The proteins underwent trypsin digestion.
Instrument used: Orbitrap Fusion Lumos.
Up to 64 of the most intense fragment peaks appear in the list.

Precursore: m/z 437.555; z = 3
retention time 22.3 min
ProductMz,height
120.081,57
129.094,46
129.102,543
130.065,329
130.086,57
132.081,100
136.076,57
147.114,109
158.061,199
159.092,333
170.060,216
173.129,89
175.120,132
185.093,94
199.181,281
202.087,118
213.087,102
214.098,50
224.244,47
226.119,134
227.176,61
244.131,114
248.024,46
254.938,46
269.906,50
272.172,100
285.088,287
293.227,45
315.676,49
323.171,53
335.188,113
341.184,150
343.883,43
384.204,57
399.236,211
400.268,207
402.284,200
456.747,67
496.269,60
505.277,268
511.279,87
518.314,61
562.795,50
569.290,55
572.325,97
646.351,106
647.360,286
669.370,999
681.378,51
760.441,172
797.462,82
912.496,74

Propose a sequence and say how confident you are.
WDPDKPGDKPR
Confidence: 0.99

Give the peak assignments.
immonium W (159.092) | y1 (175.120) | y2 (272.172) | y6++ (335.188) | internal PDK (341.184) | y7++ (399.236) | y3 (400.268) | y8++ (456.747) | y9-H2O++ (496.269) | y9++ (505.277) | y10++ (562.795) | y5 (572.325) | y6 (669.370) | y7 (797.462) | y8 (912.496)

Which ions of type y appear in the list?
y1, y2, y3, y5, y6, y7, y8, y9 and y10.

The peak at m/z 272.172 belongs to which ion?
Ion: y2. m/z: 272.172. Corresponds to the last 2 residues (PR), charge 1+.

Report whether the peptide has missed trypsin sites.
None present.